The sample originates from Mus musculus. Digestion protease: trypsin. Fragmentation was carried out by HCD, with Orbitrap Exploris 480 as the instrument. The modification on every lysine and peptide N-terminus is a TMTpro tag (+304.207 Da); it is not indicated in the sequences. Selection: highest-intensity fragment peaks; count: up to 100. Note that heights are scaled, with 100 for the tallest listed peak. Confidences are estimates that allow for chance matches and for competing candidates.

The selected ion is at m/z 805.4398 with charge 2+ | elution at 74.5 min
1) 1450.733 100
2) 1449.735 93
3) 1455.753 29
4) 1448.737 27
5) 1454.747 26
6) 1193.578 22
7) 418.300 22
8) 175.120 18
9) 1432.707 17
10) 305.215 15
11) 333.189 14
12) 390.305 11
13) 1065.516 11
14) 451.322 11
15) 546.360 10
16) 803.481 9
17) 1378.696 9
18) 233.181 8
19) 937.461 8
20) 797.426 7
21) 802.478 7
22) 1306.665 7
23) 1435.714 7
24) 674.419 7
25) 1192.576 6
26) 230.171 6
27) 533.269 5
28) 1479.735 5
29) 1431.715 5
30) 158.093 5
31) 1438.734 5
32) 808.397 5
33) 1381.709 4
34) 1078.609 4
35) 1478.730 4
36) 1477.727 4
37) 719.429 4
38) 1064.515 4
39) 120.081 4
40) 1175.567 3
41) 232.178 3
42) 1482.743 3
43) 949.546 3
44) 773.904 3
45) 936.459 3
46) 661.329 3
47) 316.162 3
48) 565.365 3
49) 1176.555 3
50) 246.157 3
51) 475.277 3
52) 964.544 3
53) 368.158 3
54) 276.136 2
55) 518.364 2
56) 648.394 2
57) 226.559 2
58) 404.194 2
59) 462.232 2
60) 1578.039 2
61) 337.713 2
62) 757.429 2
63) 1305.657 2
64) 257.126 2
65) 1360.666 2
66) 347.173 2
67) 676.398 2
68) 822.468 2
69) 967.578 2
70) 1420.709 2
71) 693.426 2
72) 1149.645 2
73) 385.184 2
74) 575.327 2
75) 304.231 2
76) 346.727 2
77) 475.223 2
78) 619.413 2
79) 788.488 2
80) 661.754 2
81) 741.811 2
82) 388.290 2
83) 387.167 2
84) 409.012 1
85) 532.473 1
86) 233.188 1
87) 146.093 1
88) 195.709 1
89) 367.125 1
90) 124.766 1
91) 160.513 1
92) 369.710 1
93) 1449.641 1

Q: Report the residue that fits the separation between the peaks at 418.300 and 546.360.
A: The peaks are 128.060 apart, matching glutamine (Q) with residue mass 128.059.

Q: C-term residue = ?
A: R = arginine.

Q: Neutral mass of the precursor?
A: Multiplying (m/z − 1.00728) by 2 gives a neutral mass of 1608.865 Da.

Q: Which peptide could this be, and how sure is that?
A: LQQQFQAESAR 99%

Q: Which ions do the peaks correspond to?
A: 120.081 (imm F), 158.093 (y1-NH3), 175.120 (y1), 246.157 (y2), 305.215 (cleaved tag), 316.162 (y3-NH3), 333.189 (y3), 347.173 (internal FQA), 385.184 (internal QQQ), 390.305 (a1), 404.194 (internal QQF), 418.300 (b1), 462.232 (y4), 518.364 (a2), 533.269 (y5), 546.360 (b2), 661.329 (y6), 674.419 (b3), 802.478 (b4), 808.397 (y7), 936.459 (y8), 949.546 (b5), 1064.515 (y9), 1192.576 (y10)

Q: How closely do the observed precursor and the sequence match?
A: Expected m/z 805.4345; deviation +6.6 ppm.

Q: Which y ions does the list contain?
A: y1, y2, y3, y4, y5, y6, y7, y8, y9 and y10.

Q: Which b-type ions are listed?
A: b1, b2, b3, b4 and b5.